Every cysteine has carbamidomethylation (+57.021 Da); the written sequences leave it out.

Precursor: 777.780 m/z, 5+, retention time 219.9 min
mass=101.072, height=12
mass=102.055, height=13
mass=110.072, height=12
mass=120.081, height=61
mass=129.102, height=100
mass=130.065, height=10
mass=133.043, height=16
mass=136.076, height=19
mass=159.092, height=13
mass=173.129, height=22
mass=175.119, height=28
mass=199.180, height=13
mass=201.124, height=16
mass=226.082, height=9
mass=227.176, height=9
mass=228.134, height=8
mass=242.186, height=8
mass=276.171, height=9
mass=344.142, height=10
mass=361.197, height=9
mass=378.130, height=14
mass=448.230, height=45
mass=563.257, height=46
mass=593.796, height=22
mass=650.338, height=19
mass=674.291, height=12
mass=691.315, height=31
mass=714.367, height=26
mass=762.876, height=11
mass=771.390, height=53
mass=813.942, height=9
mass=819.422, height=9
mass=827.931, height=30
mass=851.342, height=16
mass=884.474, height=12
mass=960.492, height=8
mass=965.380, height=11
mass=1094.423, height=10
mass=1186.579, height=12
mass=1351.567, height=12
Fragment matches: 101.072 -> imm Q | 102.055 -> imm E | 120.081 -> imm F | 133.043 -> imm C(cam) | 159.092 -> imm W | 175.119 -> y1 | 199.180 -> int(LL-CO) | 227.176 -> int(LL) | 228.134 -> int(NL) | 242.186 -> b2 | 276.171 -> int(FK) | 361.197 -> y2 | 378.130 -> int(DDF) | 448.230 -> y3 | 563.257 -> y4 | 593.796 -> b10++ | 650.338 -> b11++ | 674.291 -> y5-NH3 | 691.315 -> y5 | 714.367 -> b12++ | 762.876 -> b13-NH3++ | 771.390 -> b13++ | 819.422 -> b14-NH3++ | 827.931 -> b14++ | 851.342 -> y6 | 884.474 -> b15++ | 960.492 -> b8 | 1094.423 -> y8 | 1186.579 -> b10 | 1351.567 -> y11
Likeliest peptide: IKDAFDRNPELQNLLLDDFFKSAVENCQDSWR at M+1
Estimated confidence: fairly confident
Not ruled out: n/a
Calculated monoisotopic mass: 3882.8635 Da | Bonds covered: 16 of 31 | Precursor neutral mass: 3883.864 Da (M+1 peak) | Order not fixed by the main ion series: I1-K2, D3-N8, P9-E10, L16-K21, S22-V24, E25-N26

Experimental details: Organism: Homo sapiens. The sample: material: peripheral blood mononuclear cells; treatment: inflammatory stimulation; extract: cytoplasmic protein fraction; method: Q Exactive, shotgun LC-MS/MS. Digestion was done with trypsin. Dissociation method: HCD.